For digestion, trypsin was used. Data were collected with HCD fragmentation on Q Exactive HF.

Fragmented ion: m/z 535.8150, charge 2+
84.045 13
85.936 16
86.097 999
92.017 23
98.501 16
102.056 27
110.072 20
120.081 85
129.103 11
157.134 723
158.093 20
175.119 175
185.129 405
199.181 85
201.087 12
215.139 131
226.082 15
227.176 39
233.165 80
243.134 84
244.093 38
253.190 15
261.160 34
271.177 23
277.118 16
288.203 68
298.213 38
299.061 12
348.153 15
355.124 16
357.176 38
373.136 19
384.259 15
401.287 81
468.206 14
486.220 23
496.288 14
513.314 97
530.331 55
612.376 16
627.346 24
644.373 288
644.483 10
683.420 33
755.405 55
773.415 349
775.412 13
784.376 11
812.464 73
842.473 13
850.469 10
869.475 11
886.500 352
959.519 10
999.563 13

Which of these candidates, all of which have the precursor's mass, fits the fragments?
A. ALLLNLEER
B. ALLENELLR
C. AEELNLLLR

B
The matched b and y ions number 5 for A, 9 for B and 4 for C.

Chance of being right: 0.99
Assignments: imm L/I 86.097 | a2 157.134 | b2 185.129 | y7 886.500 | y6 773.415 | y5 644.373 | y1 175.119 | int. LE-28 215.139 | int. LL-28 199.181 | int. LE 243.134 | y3 401.287 | y2 288.203 | y6-18 755.405 | y4 530.331 | int. LL 227.176 | int. LEN 357.176 | int. EN 244.093 | b3 298.213 | imm E 102.056 | y5-17 627.346 | y2-17 271.177 | int. LENE 486.220 | y1-17 158.093 | int. ENE 373.136 | int. ENE-18 355.124 | int. EN-18 226.082 | y3-17 384.259 | imm E-18 84.045 | y7-17 869.475